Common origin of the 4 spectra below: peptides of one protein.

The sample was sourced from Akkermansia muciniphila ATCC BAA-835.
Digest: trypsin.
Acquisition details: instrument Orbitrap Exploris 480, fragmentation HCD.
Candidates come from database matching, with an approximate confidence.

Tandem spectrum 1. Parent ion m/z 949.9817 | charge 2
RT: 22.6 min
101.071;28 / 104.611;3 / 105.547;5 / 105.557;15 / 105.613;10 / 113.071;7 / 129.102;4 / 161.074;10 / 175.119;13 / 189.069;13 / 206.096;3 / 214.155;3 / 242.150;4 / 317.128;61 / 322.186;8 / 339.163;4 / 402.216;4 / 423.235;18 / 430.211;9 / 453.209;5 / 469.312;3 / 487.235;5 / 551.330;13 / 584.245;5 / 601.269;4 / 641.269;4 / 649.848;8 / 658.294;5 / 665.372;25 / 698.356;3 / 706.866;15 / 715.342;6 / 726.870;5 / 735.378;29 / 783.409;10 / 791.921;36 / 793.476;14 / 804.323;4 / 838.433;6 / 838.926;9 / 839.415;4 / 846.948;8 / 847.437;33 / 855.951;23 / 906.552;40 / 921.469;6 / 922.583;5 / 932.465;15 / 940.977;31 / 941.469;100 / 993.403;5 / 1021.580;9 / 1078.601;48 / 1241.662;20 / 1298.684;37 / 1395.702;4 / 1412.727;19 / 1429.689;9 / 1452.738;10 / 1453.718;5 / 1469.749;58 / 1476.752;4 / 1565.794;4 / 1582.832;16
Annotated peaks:
101.071 imm Q
161.074 a2
175.119 y1
189.069 b2
214.155 internal QL-CO
242.150 internal QL
317.128 b3
322.186 y2
402.216 a4
423.235 y3
430.211 b4
487.235 b5
551.330 y4
584.245 b6-NH3
641.269 b7-NH3
649.848 y11^2+
658.294 b7
665.372 y5
698.356 y12-NH3^2+
706.866 y12^2+
726.870 y13-NH3^2+
735.378 y13^2+
783.409 y14-NH3^2+
791.921 y14^2+
846.948 y15-H2O^2+
847.437 y15-NH3^2+
855.951 y15^2+
906.552 y7
921.469 y16^2+
940.977 precursor-H2O^2+
941.469 precursor-NH3^2+
993.403 b10
1021.580 y8
1078.601 y9
1241.662 y10
1298.684 y11
1395.702 y12-NH3
1412.727 y12
1469.749 y13
1565.794 y14-NH3
1582.832 y14
Shortlist: {"GMQLGNGYGDLKNKTFR": "very strong, 99%"}

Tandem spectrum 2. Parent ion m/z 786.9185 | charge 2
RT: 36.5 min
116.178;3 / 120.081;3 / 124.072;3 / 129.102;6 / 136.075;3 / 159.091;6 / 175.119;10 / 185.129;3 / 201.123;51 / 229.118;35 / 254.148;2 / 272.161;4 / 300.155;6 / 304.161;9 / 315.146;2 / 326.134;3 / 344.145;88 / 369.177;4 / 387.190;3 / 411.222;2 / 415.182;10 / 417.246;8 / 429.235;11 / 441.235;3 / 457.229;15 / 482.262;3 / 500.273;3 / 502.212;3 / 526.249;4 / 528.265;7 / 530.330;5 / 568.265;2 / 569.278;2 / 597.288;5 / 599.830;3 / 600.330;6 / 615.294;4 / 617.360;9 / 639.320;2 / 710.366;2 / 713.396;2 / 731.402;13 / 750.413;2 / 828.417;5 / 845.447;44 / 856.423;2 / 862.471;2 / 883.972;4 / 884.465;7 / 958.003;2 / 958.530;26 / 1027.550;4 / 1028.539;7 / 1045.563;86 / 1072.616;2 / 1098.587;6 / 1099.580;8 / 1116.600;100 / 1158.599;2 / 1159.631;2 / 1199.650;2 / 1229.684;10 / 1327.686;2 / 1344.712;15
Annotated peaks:
175.119 y1
185.129 internal IA
201.123 a2
229.118 b2
254.148 internal IAS-H2O
272.161 internal IAS
300.155 internal DIA
304.161 y2
326.134 b3-H2O
344.145 b3
387.190 internal DIAS
417.246 y3
429.235 a4
457.229 b4
500.273 a5
528.265 b5
530.330 y4
597.288 b6-H2O
600.330 y5-NH3
615.294 b6
617.360 y5
710.366 b7-H2O
713.396 y6-H2O
731.402 y6
828.417 y7-NH3
845.447 y7
958.530 y8
1027.550 y9-H2O
1028.539 y9-NH3
1045.563 y9
1098.587 y10-H2O
1099.580 y10-NH3
1116.600 y10
1229.684 y11
1327.686 y12-NH3
1344.712 y12
Shortlist: {"DIDIASLNNSLIER": "very strong, 99%"}

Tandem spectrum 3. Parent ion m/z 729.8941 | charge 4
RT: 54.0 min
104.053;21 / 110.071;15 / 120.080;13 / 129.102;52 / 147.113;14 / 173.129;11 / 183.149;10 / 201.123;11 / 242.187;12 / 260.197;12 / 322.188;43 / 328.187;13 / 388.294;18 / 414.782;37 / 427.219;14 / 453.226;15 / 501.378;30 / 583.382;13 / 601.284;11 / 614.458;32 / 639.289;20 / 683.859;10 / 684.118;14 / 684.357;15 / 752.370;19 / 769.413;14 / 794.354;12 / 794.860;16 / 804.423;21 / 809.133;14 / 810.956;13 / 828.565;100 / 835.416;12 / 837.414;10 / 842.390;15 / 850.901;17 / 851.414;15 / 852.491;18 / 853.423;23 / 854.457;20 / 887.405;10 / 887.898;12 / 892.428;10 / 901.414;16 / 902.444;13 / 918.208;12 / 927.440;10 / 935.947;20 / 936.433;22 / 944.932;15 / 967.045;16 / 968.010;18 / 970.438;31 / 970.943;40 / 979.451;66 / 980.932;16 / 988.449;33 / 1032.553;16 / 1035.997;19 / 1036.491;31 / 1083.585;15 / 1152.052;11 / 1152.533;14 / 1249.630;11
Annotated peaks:
104.053 imm M
110.071 imm H
129.102 y1-H2O
147.113 y1
173.129 internal SI-CO
201.123 internal SI
242.187 y2-H2O
260.197 y2
322.188 b3
328.187 internal IVD
388.294 y3
414.782 y7^2+
427.219 b8^2+
453.226 b4
501.378 y4
601.284 b16^3+
614.458 y5
639.289 b6
683.859 y24^4+
752.370 b7
794.354 b14^2+
794.860 b14^2+ isotope
828.565 y7
835.416 b8-H2O
842.390 b15-NH3^2+
850.901 b15^2+
852.491 y15^2+
853.423 b8
892.428 b16-H2O^2+
901.414 b16^2+
935.947 b17-H2O^2+
936.433 b17-NH3^2+
944.932 b17^2+
967.045 y17^2+
979.451 b18-H2O^2+
988.449 b18^2+
1032.553 y18^2+
1035.997 b19-H2O^2+
1036.491 b19-NH3^2+
1152.052 b21^2+
Shortlist: {"IAHMGELTMNDMRSITSSIVDILKLK": "strong, 90%"}

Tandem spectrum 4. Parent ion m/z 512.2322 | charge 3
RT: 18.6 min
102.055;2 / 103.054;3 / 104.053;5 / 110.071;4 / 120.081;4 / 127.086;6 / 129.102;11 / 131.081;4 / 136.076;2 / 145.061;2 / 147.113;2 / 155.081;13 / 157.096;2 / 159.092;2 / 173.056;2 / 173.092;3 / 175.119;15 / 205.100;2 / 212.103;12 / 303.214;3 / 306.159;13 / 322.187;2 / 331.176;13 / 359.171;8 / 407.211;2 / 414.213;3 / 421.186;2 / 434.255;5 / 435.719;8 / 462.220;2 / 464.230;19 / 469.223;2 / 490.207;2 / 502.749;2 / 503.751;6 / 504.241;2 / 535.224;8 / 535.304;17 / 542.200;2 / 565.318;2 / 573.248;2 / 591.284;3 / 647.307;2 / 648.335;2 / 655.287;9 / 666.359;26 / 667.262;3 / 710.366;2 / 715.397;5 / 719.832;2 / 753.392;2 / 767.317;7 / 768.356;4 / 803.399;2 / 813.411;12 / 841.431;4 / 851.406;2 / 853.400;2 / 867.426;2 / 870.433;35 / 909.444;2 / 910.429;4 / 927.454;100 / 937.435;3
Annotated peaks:
102.055 imm E
104.053 imm M
110.071 imm H
175.119 y1
306.159 y2
322.187 b3
421.186 y3
469.223 b4
535.224 y4
591.284 b6-CH4SO
655.287 b6
767.317 y6
851.406 b8-H2O
Shortlist: {"IAHM[Oxidation]GELTMNDMR": "very strong, 99%"}

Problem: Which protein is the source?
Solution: Alanine--glyoxylate transaminase (Amuc_0703, B2UQ05).

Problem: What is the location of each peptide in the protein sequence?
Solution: DIDIASLNNSLIER (301-314), GMQLGNGYGDLKNKTFR (315-331), IAHMGELTMNDMR (332-344), IAHMGELTMNDMRSITSSIVDILKLK (332-357).

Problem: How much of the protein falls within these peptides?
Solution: covered=57; length=357 residues; coverage=16%